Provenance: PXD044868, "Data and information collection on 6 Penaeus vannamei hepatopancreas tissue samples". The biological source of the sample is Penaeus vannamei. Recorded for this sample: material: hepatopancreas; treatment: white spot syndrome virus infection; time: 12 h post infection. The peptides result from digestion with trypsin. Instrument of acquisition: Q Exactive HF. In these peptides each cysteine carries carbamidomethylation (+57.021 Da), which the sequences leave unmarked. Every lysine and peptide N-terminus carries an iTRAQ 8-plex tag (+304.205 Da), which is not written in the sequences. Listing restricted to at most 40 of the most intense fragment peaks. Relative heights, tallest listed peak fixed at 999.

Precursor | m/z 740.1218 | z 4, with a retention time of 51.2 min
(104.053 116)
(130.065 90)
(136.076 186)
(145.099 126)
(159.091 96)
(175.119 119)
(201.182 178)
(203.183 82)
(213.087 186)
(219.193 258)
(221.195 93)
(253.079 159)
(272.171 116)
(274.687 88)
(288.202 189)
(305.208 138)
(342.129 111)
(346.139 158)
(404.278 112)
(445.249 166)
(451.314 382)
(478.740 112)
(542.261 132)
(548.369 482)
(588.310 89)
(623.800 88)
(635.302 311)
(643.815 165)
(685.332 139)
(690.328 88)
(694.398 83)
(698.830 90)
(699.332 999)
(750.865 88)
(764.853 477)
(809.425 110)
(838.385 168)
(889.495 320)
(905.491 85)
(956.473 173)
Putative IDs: {"VAHNDDPTDQMFVFFPDEPK": "probable, 90%"}
Chemical formula: C120[13C]14H197N31[15N]2O40S | Monoisotopic mass: 2956.4527 Da | Bond coverage: 9 of 19 | From protein: DNA-directed RNA polymerases I, II, and III subunit RPABC1 (C7M84_014735, A0A3R7PI13) | Residues: 45-64 | Taxon: Penaeus vannamei
Assignments: [(104.053, "M immonium"), (213.087, "DP internal"), (274.687, "y2++"), (342.129, "PDE internal"), (404.278, "b1"), (445.249, "y5++"), (451.314, "y1"), (478.740, "b6++"), (548.369, "y2"), (635.302, "b9++"), (690.328, "b10-H2O++"), (699.332, "b10++"), (764.853, "b11++"), (838.385, "b12++"), (889.495, "y5"), (956.473, "b6")]